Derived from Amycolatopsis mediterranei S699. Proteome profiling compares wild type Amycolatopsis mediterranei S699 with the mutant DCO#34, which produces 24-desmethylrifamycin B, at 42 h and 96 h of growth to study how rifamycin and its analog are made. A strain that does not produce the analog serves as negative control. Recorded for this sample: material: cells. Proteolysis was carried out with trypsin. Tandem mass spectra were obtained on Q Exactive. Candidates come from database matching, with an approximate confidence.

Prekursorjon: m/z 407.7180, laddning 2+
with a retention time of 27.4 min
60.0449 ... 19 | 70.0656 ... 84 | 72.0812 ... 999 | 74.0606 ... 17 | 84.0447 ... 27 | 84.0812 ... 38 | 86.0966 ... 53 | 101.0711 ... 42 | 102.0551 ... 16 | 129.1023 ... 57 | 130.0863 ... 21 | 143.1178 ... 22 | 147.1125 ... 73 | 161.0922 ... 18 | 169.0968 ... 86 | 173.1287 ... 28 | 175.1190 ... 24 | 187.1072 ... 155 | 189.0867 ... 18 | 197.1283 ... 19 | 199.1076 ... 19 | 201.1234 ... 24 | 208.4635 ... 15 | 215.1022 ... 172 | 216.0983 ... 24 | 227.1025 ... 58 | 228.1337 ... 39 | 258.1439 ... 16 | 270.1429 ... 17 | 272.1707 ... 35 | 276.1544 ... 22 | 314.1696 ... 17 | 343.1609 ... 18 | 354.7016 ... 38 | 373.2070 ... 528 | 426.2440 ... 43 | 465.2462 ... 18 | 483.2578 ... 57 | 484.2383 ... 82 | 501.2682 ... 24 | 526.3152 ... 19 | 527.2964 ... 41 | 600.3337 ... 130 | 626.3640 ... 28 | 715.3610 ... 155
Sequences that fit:
* VDVQPEK (confidence 0.99)
PTMs: none; Error: -2.2 ppm; Explained intensity: 82%; Backbone bonds with an ion: 6 of 6; Protein match: uroporphyrinogen-III C-methyltransferase (RAM_02475, A0A9R0NQX2); Protein's organism: Amycolatopsis mediterranei; Order not fixed by the main ion series: none
What each peak is:
| m/z | ion |
|---|---|
| 72.0812 | imm(V) |
| 373.2070 | y3 |
| 215.1022 | b2 |
| 187.1072 | a2 |
| 715.3610 | y6 |
| 600.3337 | y5 |
| 70.0656 | imm(P) |
| 484.2383 | y4-NH3 |
| 147.1125 | y1 |
| 227.1025 | PE internal |
| 483.2578 | y4-H2O |
| 129.1023 | y1-H2O |
| 101.0711 | imm(Q) |
| 228.1337 | VQ internal |
| 84.0812 | imm(K-NH3) |
| 84.0447 | imm(E-H2O) |
| 501.2682 | y4 |
| 276.1544 | y2 |
| 130.0863 | y1-NH3 |
| 199.1076 | PE-CO internal |
| 343.1609 | DVQ internal |
| 314.1696 | b3 |
| 102.0551 | imm(E) |
| 258.1439 | y2-H2O |